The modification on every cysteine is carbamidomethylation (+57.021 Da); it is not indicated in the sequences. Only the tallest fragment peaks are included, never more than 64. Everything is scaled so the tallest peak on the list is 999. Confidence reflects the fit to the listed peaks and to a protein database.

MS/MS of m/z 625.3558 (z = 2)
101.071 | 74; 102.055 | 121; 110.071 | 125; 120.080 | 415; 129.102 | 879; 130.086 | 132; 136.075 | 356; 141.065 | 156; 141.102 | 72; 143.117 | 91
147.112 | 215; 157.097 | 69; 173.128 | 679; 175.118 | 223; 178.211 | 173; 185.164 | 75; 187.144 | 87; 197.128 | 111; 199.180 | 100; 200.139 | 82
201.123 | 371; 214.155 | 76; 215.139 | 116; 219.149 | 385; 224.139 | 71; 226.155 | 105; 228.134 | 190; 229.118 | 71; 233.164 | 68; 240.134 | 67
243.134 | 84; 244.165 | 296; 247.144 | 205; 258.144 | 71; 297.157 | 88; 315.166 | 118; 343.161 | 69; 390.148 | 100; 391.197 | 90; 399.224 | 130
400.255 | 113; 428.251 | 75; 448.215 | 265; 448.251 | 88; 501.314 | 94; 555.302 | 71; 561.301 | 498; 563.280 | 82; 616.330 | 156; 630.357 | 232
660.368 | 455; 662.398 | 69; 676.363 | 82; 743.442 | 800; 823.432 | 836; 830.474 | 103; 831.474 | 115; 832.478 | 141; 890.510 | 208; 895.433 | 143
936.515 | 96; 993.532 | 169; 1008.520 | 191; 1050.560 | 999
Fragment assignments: 129.102 y1-H2O, 130.086 y1-NH3, 147.112 y1, 226.155 y2-H2O, 244.165 y2, 399.224 y7-H3PO4(2+), 448.215 y7(2+), 561.301 y9(2+), 895.433 y7, 1008.520 y8
Peptide: KIIIT[+79.9663]KN[+0.9840]NPK 0.85; or KIIIT[+79.9663]KNN[+0.9840]PK 0.05
Formula: C53H97N14O18P
Theoretical neutral mass: 1248.6843 Da
Error: +10.2 ppm
Share of listed intensity explained: 22%
Backbone bonds with an ion: 5 of 9

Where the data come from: Organism of origin: Borreliella burgdorferi. The sample: run type: fraction series; strain: B31-5A4; extract: total proteome, high pH reversed-phase fractionation; fraction: fraction 7.